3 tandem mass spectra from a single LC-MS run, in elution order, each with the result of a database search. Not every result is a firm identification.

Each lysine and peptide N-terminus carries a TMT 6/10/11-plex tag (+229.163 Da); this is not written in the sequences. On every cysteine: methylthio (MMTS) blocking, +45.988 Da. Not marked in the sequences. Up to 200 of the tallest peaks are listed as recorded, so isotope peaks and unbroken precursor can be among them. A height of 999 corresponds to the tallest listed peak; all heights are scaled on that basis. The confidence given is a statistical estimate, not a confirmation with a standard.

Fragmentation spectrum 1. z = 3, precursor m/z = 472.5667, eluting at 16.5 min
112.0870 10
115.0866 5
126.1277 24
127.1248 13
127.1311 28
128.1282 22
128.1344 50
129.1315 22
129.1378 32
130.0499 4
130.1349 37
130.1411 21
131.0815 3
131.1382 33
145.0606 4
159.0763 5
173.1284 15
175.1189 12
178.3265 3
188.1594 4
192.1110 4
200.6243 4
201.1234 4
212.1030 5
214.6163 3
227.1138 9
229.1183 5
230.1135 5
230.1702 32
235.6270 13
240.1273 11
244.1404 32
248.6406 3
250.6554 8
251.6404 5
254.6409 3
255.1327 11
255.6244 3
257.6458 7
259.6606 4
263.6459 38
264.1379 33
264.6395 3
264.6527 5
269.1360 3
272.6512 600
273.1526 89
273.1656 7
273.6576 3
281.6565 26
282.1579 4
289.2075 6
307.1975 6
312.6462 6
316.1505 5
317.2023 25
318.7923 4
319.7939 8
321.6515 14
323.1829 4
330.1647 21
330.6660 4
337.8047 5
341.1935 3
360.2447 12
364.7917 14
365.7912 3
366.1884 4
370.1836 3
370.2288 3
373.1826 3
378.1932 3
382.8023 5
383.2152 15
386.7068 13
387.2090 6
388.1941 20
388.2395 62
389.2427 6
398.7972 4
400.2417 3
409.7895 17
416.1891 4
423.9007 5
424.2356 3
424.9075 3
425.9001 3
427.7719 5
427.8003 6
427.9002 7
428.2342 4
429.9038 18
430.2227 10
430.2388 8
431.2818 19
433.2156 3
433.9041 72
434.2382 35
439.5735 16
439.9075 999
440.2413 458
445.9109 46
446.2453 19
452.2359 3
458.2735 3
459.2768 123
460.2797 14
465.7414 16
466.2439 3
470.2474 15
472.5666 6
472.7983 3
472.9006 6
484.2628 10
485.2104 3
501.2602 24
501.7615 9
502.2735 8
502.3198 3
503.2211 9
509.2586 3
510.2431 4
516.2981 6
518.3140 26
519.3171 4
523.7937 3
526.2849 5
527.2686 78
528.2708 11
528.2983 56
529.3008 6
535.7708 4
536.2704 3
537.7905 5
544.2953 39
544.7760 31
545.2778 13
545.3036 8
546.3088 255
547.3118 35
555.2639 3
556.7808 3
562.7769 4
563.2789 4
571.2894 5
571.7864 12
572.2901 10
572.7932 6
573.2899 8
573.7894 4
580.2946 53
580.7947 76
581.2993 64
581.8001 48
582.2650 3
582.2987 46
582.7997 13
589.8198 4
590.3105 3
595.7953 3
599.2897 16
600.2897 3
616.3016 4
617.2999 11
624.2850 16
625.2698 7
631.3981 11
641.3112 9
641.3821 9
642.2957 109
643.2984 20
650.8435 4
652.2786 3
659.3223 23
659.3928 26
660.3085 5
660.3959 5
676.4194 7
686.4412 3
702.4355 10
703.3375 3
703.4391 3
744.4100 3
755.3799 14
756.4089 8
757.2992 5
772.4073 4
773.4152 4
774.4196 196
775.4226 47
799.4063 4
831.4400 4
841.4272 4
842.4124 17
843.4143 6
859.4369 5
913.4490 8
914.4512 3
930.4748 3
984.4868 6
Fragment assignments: 112.0870 is R-NH3 immonium, 126.1277 is tag reporter, 127.1248 is tag reporter, 127.1311 is tag reporter, 128.1282 is tag reporter, 128.1344 is tag reporter, 129.1315 is tag reporter, 129.1378 is tag reporter, 130.1349 is tag reporter, 130.1411 is tag reporter, 131.0815 is int(AS-CO), 131.1382 is tag reporter, 145.0606 is int(GS), 159.0763 is int(AS), 173.1284 is int(SI-CO), 175.1189 is y1, 200.6243 is y3-H3PO4(2+), 201.1234 is int(SI), 212.1030 is int(AAS-H2O), 229.1183 is int(ID), 230.1135 is int(AAS), 230.1702 is tag ion, 244.1404 is y2-H3PO4, 272.6512 is y5-H3PO4(2+), 273.1526 is y5-H3PO4(2+) 13C, 289.2075 is a1, 316.1505 is int(SID), 317.2023 is b1, 330.1647 is y6-H3PO4(2+), 330.6660 is y6-H3PO4(2+) 13C, 360.2447 is a2, 370.2288 is b2-H2O, 386.7068 is y7-H3PO4(2+), 387.2090 is y7-H3PO4(2+) 13C, 388.2395 is b2, 389.2427 is b2 13C, 400.2417 is y3-H3PO4, 416.1891 is int(DGSR), 430.2227 is y8-H3PO4(2+), 431.2818 is a3, 439.9075 is p-H3PO4(3+), 440.2413 is p-H3PO4(3+) 13C, 459.2768 is b3, 460.2797 is b3 13C, 465.7414 is y9-H3PO4(2+), 466.2439 is y9-H3PO4(2+) 13C, 472.5666 is p(3+), 472.9006 is p(3+) 13C, 501.2602 is y10-H3PO4(2+), 501.7615 is y10-H3PO4(2+) 13C, 518.3140 is a4, 519.3171 is a4 13C, 528.2983 is b4-H2O, 529.3008 is b4-H2O 13C, 537.7905 is b9(2+), 544.2953 is y5-H3PO4, 545.3036 is y5-H3PO4 13C, 546.3088 is b4, 547.3118 is b4 13C, 631.3981 is a5, 641.3821 is b5-H2O, 659.3223 is y6-H3PO4, 659.3928 is b5, 660.3959 is b5 13C, 756.4089 is b6-H2O, 757.2992 is y6, 772.4073 is y7-H3PO4, 774.4196 is b6, 775.4226 is b6 13C, 831.4400 is b7, 859.4369 is y8-H3PO4, 930.4748 is y9-H3PO4
Top hit: SAASIDGSRS(ph)R
How sure: 65%
Other possibilities: SAASIDGS(ph)RSR (confidence 30%)
The site of the modification is ambiguous.
Observed mass: 1414.678 Da

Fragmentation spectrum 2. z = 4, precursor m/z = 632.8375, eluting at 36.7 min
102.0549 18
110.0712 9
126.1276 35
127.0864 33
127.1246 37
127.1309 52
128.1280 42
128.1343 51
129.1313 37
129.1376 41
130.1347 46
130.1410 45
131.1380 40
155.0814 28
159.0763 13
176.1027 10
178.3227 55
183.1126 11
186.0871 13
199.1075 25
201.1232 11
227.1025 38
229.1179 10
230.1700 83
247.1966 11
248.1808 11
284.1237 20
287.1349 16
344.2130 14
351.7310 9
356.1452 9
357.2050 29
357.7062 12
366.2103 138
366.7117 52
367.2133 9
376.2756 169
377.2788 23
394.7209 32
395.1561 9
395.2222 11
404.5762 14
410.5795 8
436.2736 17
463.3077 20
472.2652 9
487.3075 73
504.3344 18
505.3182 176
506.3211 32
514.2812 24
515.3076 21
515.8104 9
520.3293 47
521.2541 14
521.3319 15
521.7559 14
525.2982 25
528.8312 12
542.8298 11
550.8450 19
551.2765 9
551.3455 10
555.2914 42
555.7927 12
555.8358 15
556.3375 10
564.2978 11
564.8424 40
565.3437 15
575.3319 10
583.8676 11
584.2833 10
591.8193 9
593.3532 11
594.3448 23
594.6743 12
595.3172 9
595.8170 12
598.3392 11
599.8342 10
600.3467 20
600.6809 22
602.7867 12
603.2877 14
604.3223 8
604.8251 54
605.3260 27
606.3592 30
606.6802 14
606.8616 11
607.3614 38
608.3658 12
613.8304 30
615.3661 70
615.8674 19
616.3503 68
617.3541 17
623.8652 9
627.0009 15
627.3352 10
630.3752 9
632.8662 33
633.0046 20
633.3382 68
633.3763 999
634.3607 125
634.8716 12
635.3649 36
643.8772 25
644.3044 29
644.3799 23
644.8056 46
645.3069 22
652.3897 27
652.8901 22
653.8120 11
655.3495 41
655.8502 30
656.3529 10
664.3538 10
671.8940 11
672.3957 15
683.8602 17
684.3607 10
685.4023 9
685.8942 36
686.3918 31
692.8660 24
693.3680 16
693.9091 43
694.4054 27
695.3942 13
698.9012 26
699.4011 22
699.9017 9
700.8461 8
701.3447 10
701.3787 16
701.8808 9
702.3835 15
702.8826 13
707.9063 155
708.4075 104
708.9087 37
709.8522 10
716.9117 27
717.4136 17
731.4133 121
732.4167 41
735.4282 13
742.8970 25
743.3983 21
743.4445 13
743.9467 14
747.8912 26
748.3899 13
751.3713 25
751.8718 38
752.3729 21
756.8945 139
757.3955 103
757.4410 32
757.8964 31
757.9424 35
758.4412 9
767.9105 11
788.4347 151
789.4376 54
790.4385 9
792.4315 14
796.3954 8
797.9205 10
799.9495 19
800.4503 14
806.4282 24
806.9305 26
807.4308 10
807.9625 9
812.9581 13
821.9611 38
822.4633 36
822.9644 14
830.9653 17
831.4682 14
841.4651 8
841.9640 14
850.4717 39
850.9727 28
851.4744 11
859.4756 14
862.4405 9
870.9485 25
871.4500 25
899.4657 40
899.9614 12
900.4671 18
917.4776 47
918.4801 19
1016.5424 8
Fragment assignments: 102.0549 is E immonium, 126.1276 is tag reporter, 127.0864 is int(GP-CO), 127.1246 is tag reporter, 127.1309 is tag reporter, 128.1280 is tag reporter, 128.1343 is tag reporter, 129.1313 is tag reporter, 129.1376 is tag reporter, 130.1347 is tag reporter, 130.1410 is tag reporter, 131.1380 is tag reporter, 155.0814 is int(GP), 159.0763 is int(GT), 183.1126 is int(TV-H2O), 186.0871 is int(GQ), 199.1075 is int(PE-CO), 201.1232 is int(TV), 227.1025 is int(PE), 229.1179 is int(VQ(deam)), 230.1700 is tag ion, 284.1237 is int(Q(deam)GP), 287.1349 is int(TGQ), 344.2130 is b1, 356.1452 is int(PEE), 357.2050 is y4-H2O(2+), 357.7062 is y4-H2O(2+) 13C, 366.2103 is y4(2+), 366.7117 is y4(2+) 13C, 367.2133 is y4(2+) 13C2, 376.2756 is y1, 377.2788 is y1 13C, 394.7209 is y5(2+), 395.2222 is y5(2+) 13C, 436.2736 is b4-H3PO4(2+), 487.3075 is y2-H2O, 505.3182 is y2, 506.3211 is y2 13C, 514.2812 is b3-H3PO4, 515.3076 is b6-H3PO4(2+), 515.8104 is b6-H3PO4(2+) 13C, 555.2914 is b6-H2O(2+), 555.7927 is b6-H2O(2+) 13C, 564.2978 is b6(2+), 564.8424 is b7-H3PO4(2+), 565.3437 is b7-H3PO4(2+) 13C, 604.8251 is b7-H2O(2+), 605.3260 is b7-H2O(2+) 13C, 613.8304 is b7(2+), 615.3661 is b8-H3PO4(2+), 615.8674 is b8-H3PO4(2+) 13C, 616.3503 is y3-H2O, 617.3541 is y3-H2O 13C, 643.8772 is b9-H3PO4(2+), 644.3799 is b9-H3PO4(2+) 13C, 655.3495 is b8-H2O(2+), 655.8502 is b8-H2O(2+) 13C, 656.3529 is b8-H2O(2+) 13C2, 664.3538 is b8(2+), 683.8602 is b9-H2O(2+), 684.3607 is b9-H2O(2+) 13C, 692.8660 is b9(2+), 693.3680 is b9(2+) 13C, 701.3787 is y11(2+), 701.8808 is y11(2+) 13C, 702.3835 is y11(2+) 13C2, 702.8826 is y11(2+) 13C3, 707.9063 is b10-H3PO4(2+), 708.4075 is b10-H3PO4(2+) 13C, 708.9087 is b10-H3PO4(2+) 13C2, 731.4133 is y4, 732.4167 is y4 13C, 742.8970 is y12-H2O(2+), 743.3983 is y12-H2O(2+) 13C, 747.8912 is b10-H2O(2+), 748.3899 is b10-H2O(2+) 13C, 756.8945 is b10(2+), 757.3955 is b10(2+) 13C, 757.4410 is b11-H3PO4(2+), 757.8964 is b10(2+) 13C2, 757.9424 is b11-H3PO4(2+) 13C, 758.4412 is b11-H3PO4(2+) 13C2, 788.4347 is y5, 789.4376 is y5 13C, 790.4385 is y5 13C2, 797.9205 is b11-NH3(2+), 806.4282 is b11(2+), 806.9305 is b11(2+) 13C, 807.4308 is b11(2+) 13C2, 821.9611 is b12-H3PO4(2+), 822.4633 is b12-H3PO4(2+) 13C, 822.9644 is b12-H3PO4(2+) 13C2, 850.4717 is b13-H3PO4(2+), 850.9727 is b13-H3PO4(2+) 13C, 851.4744 is b13-H3PO4(2+) 13C2, 862.4405 is b12-NH3(2+), 870.9485 is b12(2+), 871.4500 is b12(2+) 13C, 899.4657 is b13(2+), 899.9614 is b13(2+) 13C, 900.4671 is b13(2+) 13C2, 917.4776 is y6, 918.4801 is y6 13C, 1016.5424 is y7
Top hit: NTS(ph)KGTVTGQVQ(deam)GPEEK
How sure: 85%
Other possibilities: nothing close
Observed mass: 2527.321 Da | Residues whose order the peaks leave open: T2-T6, P14-E15

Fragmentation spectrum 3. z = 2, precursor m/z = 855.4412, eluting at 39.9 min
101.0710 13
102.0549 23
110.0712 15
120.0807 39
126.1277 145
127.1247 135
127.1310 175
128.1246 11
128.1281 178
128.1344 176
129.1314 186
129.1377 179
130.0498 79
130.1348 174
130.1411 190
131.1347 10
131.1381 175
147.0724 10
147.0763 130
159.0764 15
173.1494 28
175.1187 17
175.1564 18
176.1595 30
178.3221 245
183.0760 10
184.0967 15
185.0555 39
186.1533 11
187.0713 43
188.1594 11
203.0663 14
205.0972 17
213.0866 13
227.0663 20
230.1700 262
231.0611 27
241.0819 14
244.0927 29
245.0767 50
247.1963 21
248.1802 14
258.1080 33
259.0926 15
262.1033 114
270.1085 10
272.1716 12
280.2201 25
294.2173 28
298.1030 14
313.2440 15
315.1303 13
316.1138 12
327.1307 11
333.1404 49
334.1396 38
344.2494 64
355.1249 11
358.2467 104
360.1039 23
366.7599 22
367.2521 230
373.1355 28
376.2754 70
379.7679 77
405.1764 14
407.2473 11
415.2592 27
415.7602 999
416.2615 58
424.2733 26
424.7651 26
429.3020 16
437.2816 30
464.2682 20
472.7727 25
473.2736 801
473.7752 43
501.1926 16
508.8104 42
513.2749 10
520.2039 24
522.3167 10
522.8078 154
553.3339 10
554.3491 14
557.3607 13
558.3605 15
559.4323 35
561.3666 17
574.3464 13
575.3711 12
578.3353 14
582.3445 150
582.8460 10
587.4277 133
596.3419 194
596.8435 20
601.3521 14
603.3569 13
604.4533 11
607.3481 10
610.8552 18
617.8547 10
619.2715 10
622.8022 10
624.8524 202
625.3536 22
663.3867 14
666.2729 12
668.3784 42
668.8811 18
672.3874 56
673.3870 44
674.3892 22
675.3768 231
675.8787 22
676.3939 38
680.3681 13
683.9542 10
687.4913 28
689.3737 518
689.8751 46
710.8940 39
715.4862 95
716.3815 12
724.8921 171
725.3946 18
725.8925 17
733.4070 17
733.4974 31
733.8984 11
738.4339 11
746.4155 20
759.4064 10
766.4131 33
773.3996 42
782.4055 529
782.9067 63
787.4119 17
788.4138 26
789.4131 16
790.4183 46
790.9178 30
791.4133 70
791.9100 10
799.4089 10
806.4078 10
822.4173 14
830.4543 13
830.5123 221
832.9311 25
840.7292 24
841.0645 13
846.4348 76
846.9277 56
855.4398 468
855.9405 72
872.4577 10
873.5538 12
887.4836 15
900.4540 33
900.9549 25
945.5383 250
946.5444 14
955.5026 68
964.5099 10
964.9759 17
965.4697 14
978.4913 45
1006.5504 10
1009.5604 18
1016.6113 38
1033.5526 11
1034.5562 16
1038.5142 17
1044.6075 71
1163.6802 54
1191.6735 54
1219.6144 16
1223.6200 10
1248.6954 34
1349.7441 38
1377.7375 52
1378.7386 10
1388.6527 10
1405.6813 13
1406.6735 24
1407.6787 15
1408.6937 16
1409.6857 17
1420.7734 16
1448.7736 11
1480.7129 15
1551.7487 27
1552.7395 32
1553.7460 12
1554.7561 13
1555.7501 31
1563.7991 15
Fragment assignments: 101.0710 is Q immonium, 102.0549 is E immonium, 120.0807 is F immonium, 126.1277 is tag reporter, 127.1247 is tag reporter, 127.1310 is tag reporter, 128.1246 is tag reporter, 128.1281 is tag reporter, 128.1344 is tag reporter, 129.1314 is tag reporter, 129.1377 is tag reporter, 130.1348 is tag reporter, 130.1411 is tag reporter, 131.1347 is tag reporter, 131.1381 is tag reporter, 147.0763 is y1, 230.1700 is tag ion, 244.0927 is y2-H2O, 245.0767 is y2-NH3, 258.1080 is int(GEA), 262.1033 is y2, 315.1303 is y3-H2O, 316.1138 is y3-NH3, 333.1404 is y3, 334.1396 is int(FGE), 373.1355 is int(GEAD), 405.1764 is int(FGEA), 501.1926 is y5-H2O, 522.8078 is b5(2+), 559.4323 is a1, 587.4277 is b1, 596.3419 is b6(2+), 596.8435 is b6(2+) 13C, 624.8524 is b7(2+), 625.3536 is b7(2+) 13C, 666.2729 is y6, 680.3681 is b8-H2O(2+), 687.4913 is a2, 689.3737 is b8(2+), 689.8751 is b8(2+) 13C, 715.4862 is b2, 716.3815 is b9-NH3(2+), 724.8921 is b9(2+), 725.3946 is b9(2+) 13C, 725.8925 is b9(2+) 13C2, 773.3996 is b10-H2O(2+), 782.4055 is b10(2+), 782.9067 is b10(2+) 13C, 830.5123 is b3, 846.4348 is p-H2O(2+), 855.4398 is p(2+), 855.9405 is p(2+) 13C, 945.5383 is b4, 946.5444 is b4 13C, 1016.6113 is a5, 1044.6075 is b5, 1163.6802 is a6, 1191.6735 is b6, 1248.6954 is b7, 1349.7441 is a8, 1377.7375 is b8, 1378.7386 is b8 13C, 1420.7734 is a9, 1448.7736 is b9, 1563.7991 is b10
Top hit: KQN(deam)DVFGEADQ
How sure: 99%
Other possibilities: nothing close
Observed mass: 1708.868 Da | Residues whose order the peaks leave open: none

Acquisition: This sample is of Mus musculus origin. Recorded for this sample: strain: C57BL/6J; material: quadriceps muscle; extract: TiO2 phosphopeptide enrichment (acetyl-lysine flow-through); sex: male; mixed groups: young, aged, aged + Corylin, pooled reference. Digestion: trypsin. Which instrument? Orbitrap Fusion Lumos.